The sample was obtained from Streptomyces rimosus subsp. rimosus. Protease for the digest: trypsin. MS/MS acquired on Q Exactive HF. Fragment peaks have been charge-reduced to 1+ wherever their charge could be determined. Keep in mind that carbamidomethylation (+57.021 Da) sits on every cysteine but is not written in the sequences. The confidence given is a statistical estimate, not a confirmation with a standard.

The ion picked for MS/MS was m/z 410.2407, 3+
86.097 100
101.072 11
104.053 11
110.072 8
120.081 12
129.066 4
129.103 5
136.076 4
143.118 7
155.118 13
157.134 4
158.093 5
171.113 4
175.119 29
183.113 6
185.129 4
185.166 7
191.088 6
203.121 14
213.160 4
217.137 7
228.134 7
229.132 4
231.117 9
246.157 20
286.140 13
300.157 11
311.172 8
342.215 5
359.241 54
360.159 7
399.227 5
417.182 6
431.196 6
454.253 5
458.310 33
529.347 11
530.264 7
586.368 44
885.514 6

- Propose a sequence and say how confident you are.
  #1 VMIDALGAVIAR, 0.99

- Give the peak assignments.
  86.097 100 imm L/I
101.072 11 int. GA-CO
104.053 11 imm M
110.072 8 unassigned
120.081 12 unassigned
129.066 4 int. GA
129.103 5 unassigned
136.076 4 unassigned
143.118 7 int. LG-CO
155.118 13 unassigned
157.134 4 int. AL-CO
158.093 5 y1-NH3
171.113 4 int. LG
175.119 29 y1
183.113 6 unassigned
185.129 4 int. AL
185.166 7 int. VI-CO
191.088 6 unassigned
203.121 14 a2
213.160 4 int. VI
217.137 7 unassigned
228.134 7 int. GAV
229.132 4 y2-NH3
231.117 9 b2
246.157 20 y2
286.140 13 unassigned
300.157 11 int. IDA
311.172 8 unassigned
342.215 5 y3-NH3
359.241 54 y3
360.159 7 int. MID
399.227 5 unassigned
417.182 6 unassigned
431.196 6 int. MIDA
454.253 5 unassigned
458.310 33 y4
529.347 11 y5
530.264 7 b5
586.368 44 y6
885.514 6 y9